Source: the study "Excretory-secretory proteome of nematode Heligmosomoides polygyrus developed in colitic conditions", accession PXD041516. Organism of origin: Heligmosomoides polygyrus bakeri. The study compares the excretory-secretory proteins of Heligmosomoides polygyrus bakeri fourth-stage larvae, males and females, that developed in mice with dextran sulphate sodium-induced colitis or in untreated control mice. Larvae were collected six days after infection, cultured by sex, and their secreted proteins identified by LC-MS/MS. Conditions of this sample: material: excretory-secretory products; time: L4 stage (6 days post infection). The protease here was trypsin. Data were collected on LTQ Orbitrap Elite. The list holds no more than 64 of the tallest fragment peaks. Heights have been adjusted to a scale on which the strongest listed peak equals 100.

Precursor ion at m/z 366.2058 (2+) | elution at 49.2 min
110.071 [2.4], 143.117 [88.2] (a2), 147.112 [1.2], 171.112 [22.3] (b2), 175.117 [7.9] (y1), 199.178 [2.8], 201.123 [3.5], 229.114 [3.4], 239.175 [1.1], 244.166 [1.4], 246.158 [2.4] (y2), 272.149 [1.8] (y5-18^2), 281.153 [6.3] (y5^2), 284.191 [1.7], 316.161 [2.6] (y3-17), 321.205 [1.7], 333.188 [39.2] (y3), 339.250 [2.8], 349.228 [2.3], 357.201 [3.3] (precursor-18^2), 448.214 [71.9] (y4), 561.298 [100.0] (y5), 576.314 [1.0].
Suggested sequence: GLLDSAR, 0.99
Elemental formula: C30H54N10O11 | Intensity explained: 93% | Measured neutral mass: 730.397 Da